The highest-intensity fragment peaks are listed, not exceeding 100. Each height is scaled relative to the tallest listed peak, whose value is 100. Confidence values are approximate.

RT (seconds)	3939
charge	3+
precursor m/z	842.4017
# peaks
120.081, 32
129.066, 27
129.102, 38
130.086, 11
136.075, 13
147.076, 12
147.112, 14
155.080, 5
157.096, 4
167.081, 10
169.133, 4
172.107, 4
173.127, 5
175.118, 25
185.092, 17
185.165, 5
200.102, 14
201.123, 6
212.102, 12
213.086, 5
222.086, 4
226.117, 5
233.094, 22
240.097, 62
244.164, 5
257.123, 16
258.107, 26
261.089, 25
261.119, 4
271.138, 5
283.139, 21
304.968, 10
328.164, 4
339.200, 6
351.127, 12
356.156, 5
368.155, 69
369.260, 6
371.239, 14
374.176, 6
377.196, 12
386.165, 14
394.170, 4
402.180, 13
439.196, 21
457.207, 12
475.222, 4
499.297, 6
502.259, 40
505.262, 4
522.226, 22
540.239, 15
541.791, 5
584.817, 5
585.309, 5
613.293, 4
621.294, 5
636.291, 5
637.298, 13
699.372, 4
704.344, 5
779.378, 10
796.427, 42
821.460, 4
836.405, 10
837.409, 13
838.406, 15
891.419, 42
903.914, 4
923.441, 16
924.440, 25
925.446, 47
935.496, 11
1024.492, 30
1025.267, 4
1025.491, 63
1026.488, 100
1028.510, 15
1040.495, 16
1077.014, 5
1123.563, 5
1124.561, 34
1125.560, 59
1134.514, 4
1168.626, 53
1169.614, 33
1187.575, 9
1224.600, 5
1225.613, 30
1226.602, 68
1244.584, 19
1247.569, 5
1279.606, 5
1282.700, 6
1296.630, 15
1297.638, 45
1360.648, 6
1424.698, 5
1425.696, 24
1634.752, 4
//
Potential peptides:
1. EMITMLHYDLLHHPYEPSGNK 0.99
Elemental formula: C113H169N29O33S2
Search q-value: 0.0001
Measured neutral mass: 2524.183 Da
Order taken from the database: E1-M2, M5-L6, H7-D9, P14-E16, P17-N20
Fragment matches: 129.102 y_1-H2O, 130.086 y_1-NH3, 136.075 imm Y, 147.112 y_1, 233.094 a_2, 261.089 b_2, 356.156 b_3-H2O, 374.176 b_3, 457.207 b_4-H2O, 475.222 b_4, 502.259 y_5, 613.293 y_6-H2O, 836.405 p-H2O^3, 838.406 b_7-H2O, 891.419 y_8, 903.914 y_15^2, 1124.561 y_19-NH3^2, 1134.514 b_9, 1247.569 b_10, 1360.648 b_11, 1634.752 b_13
Probably co-isolated: VLRPPGGGSNFSLGFDEPAEQPVR (3+), giving 175.118 y_1, 369.260 b_3, 371.239 y_3, 499.297 y_4, 699.372 y_6, 796.427 y_7, 821.460 b_9, 935.496 b_10, 1040.495 y_9, 1244.584 y_11

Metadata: The sample derives from Mus musculus. The digestion used trypsin. These are HCD spectra acquired on Q Exactive HF.